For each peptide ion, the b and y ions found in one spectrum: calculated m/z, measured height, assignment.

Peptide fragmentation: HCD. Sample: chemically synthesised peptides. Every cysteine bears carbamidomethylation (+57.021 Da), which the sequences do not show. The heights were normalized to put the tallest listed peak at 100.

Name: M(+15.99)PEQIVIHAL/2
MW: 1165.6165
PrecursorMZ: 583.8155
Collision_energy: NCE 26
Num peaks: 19
132.102 11 y1
203.139 22 y2
245.095 28 b2
340.198 60 y3
374.138 19 b3
453.282 30 y4
482.750 100 b8++
502.197 16 b4
510.298 29 y9++
518.268 75 b9++
615.281 19 b5
665.434 27 y6
714.349 32 b6
793.493 34 y7
827.433 34 b7
922.536 29 y8
964.492 16 b8
1019.588 23 y9
1035.529 9 b9

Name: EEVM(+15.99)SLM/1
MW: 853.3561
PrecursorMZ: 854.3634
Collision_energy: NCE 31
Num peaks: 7
150.058 40 y1
259.092 91 b2
263.142 17 y2
358.161 100 b3
497.210 43 y4
505.196 40 b4
592.228 29 b5

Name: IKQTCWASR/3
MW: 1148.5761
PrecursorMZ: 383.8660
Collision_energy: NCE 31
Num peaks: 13
175.119 43 y1
242.186 9 b2
262.151 39 y2
316.165 7 b5++
333.188 100 y3
340.153 4 y5++
370.245 9 b3
471.293 4 b4
518.753 22 y8++
519.267 93 y4
679.298 20 y5
780.346 41 y6
908.404 26 y7

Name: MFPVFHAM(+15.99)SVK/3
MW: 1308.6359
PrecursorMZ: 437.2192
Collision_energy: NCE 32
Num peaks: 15
147.113 37 y1
246.181 7 y2
279.116 23 b2
333.213 10 y3
344.676 32 y6++
418.210 50 y7++
467.744 27 y8++
480.249 13 y4
516.271 100 y9++
551.286 44 y5
589.805 11 y10++
688.345 46 y6
835.413 79 y7
934.482 19 y8
1031.534 2 y9

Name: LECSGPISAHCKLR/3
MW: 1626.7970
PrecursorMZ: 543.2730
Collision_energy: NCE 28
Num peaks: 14
175.119 2 y1
243.134 23 b2
403.165 4 b3
436.232 4 y7++
541.300 10 y9++
569.811 21 y10++
576.329 3 y4
613.327 36 y11++
693.342 100 y12++
713.388 3 y5
757.864 22 y13++
784.425 2 y6
871.457 5 y7
1081.594 1 y9

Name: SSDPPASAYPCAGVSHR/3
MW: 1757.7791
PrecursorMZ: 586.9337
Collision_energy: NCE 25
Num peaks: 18
175.071 7 b2
290.098 13 b3
387.151 5 b4
399.210 4 y3
442.214 19 y8++
523.745 2 y9++
555.300 5 y5
559.264 4 y10++
602.780 5 y11++
626.337 4 y6
638.299 4 y12++
686.825 51 y13++
713.310 5 b8
735.351 100 y14++
792.865 19 y15++
876.373 4 b9
883.420 12 y8
1046.484 1 y9

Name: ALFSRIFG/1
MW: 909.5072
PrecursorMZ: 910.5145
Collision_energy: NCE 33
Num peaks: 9
185.128 22 b2
332.197 26 b3
419.229 15 b4
492.293 9 y4
575.330 100 b5
579.325 9 y5
688.414 21 b6
726.393 10 y6
835.482 33 b7

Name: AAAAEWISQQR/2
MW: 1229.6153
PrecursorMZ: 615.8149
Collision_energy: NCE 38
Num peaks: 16
143.081 89 b2
175.119 26 y1
214.119 83 b3
285.156 15 b4
303.178 12 y2
414.198 11 b5
431.236 12 y3
518.268 98 y4
600.278 4 b6
631.352 82 y5
800.394 8 b8
817.432 100 y6
928.452 11 b9
946.474 55 y7
1017.511 34 y8
1088.548 18 y9

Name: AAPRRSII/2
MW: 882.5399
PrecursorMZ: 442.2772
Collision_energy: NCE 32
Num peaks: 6
132.102 67 y1
143.081 100 b2
276.672 67 b5++
320.188 67 b6++
371.240 100 y6++
376.730 33 b7++

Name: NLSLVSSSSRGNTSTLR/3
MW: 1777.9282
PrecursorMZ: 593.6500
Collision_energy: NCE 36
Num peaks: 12
175.119 11 y1
228.134 19 b2
315.166 5 b3
476.283 1 y4
539.784 4 y10++
583.300 6 y11++
626.816 36 y12++
676.350 37 y13++
732.892 26 y14++
748.395 6 y7
776.408 100 y15++
832.950 1 y16++